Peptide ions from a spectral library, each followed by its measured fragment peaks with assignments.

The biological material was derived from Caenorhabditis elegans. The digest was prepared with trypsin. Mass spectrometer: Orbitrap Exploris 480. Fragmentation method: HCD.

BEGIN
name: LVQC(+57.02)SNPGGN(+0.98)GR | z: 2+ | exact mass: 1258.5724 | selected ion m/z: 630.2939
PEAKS
- 129.102 87
- 146.092 59
- 175.118 85 = y1
- 185.164 615 = a2
- 213.158 253 = b2
- 226.118 40
- 228.134 133 = int. VQ
- 232.139 542 = y2
- 244.074 59
- 261.101 44 = int. QC(+57.02)-CO
- 272.069 134
- 279.634 77 = y6++
- 289.096 106 = int. QC(+57.02)
- 319.628 71
- 329.156 53 = y3-H2O
- 341.216 207 = b3
- 347.169 71 = y3
- 404.189 88 = y4
- 410.112 44
- 461.207 151 = y5
- 473.145 76
- 490.173 44
- 506.697 41
- 507.191 115
- 515.210 609 = y10-H2O++
- 524.214 122 = y10++
- 539.787 41
- 541.235 49 = y6-NH3
- 558.260 999 = y6
- 598.263 38
- 621.264 66
- 656.292 36
- 672.300 215 = y7
- 759.335 475 = y8
- 843.386 47
- 902.359 50
- 919.364 749 = y9
- 1029.415 72 = y10-H2O
- 1030.404 262 = y10-NH3
- 1047.418 452 = y10
END
Confidence: 99%

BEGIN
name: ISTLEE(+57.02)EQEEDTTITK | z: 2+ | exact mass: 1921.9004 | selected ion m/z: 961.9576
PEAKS
- 129.102 114 = y1-H2O
- 147.112 113 = y1
- 159.076 108
- 187.143 205 = int. TL-CO
- 215.137 234 = int. TL
- 243.133 104 = int. LE
- 248.160 626 = y2
- 266.148 176
- 284.158 999 = b3-H2O
- 302.169 298 = b3
- 316.112 190 = int. EE(+57.02)
- 361.243 247 = y3
- 387.257 124
- 397.242 149 = b4-H2O
- 413.198 108
- 429.197 102 = int. LEE(+57.02)
- 431.212 205 = int. STLE
- 462.291 315 = y4
- 544.297 140 = b5
- 563.340 207 = y5
- 581.256 105
- 678.364 205 = y6
- 807.406 353 = y7
- 852.893 101 = y14-H2O++
- 853.393 158 = y14-NH3++
- 936.450 416 = y8
- 1047.484 152 = y9-NH3
- 1064.504 500 = y9
- 1175.532 228 = y10-H2O
- 1193.546 785 = y10
- 1195.529 130
- 1304.578 165
- 1305.576 174
- 1379.616 713 = y11
- 1490.658 147 = y12-H2O
- 1491.620 165 = y12-NH3
- 1508.654 589 = y12
- 1509.650 659 = y12 iso1
- 1621.762 167
- 1622.758 192
END
Confidence: 90%

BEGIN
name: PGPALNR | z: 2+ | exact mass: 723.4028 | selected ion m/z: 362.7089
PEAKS
- 120.080 24
- 127.086 188 = a2
- 129.102 33
- 130.086 16
- 141.102 48 = int. PA-CO
- 147.112 33
- 155.081 336 = b2
- 169.096 44 = int. PA
- 171.112 13
- 175.118 91 = y1
- 182.092 13
- 183.076 13
- 252.135 12 = b3
- 255.108 14
- 272.134 26 = y2-NH3
- 285.670 487 = y5++
- 289.160 45 = y2
- 313.707 32
- 314.182 38 = y6++
- 323.169 19 = b4
- 341.215 38
- 348.176 18
- 357.192 33
- 380.219 17
- 385.219 20 = y3-NH3
- 402.244 124 = y3
- 435.739 28
- 473.281 302 = y4
- 503.298 12
- 547.252 32
- 553.305 30 = y5-NH3
- 554.319 14
- 570.333 463 = y5
- 597.401 17
- 609.346 14
- 610.327 48 = y6-NH3
- 611.249 31
- 611.344 33
- 627.354 999 = y6
- 646.353 15
END
Confidence: 99%

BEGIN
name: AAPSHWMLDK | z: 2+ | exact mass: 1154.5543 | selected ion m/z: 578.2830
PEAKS
- 120.080 102
- 129.102 111 = y1-H2O
- 130.086 89 = y1-NH3
- 143.081 213 = b2
- 147.112 211 = y1
- 157.098 56 = int. PS-CO
- 157.653 47
- 185.091 60 = int. PS
- 212.202 42
- 253.824 41
- 262.138 138 = y2
- 304.142 63
- 322.147 69 = int. PSH
- 375.221 66 = y3
- 382.082 54
- 393.318 48
- 415.201 228 = y6++
- 458.718 126 = y7++
- 480.356 53
- 498.238 158 = y8-H2O++
- 506.266 96 = y4
- 507.246 999 = y8++
- 508.237 74
- 533.758 85 = y9-H2O++
- 542.763 155 = y9++
- 656.608 53
- 692.341 243 = y5
- 693.353 69
- 752.361 73
- 829.400 169 = y6
- 867.375 74
- 916.432 218 = y7
- 1013.477 332 = y8
END
Confidence: 99%